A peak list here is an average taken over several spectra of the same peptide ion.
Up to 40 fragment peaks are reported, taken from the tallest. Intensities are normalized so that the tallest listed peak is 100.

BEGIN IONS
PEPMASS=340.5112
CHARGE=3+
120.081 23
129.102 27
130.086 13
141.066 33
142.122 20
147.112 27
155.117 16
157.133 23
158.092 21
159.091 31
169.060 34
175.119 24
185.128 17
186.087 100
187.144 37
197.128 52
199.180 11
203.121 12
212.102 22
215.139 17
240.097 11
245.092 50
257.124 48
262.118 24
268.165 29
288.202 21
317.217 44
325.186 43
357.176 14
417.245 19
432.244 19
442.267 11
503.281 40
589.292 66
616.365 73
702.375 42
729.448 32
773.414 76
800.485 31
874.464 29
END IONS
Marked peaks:
147.112,y1 +K
317.217,y3 +GL
432.244,y4 +D
503.281,y5 +A
186.087,b2 +AN
257.124,b3 +A
129.102,y1-H2O
130.086,y1-NH3
169.060,b2-NH3
240.097,b3-NH3
158.092,a2
357.176,ADGL internal
Candidate peptides: {"ANALM(ox)ADGLK": "very high, 99%"}
Elemental formula: C42H74N12O15S

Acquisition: The sample was taken from Escherichia coli. Peptides were fragmented with HCD.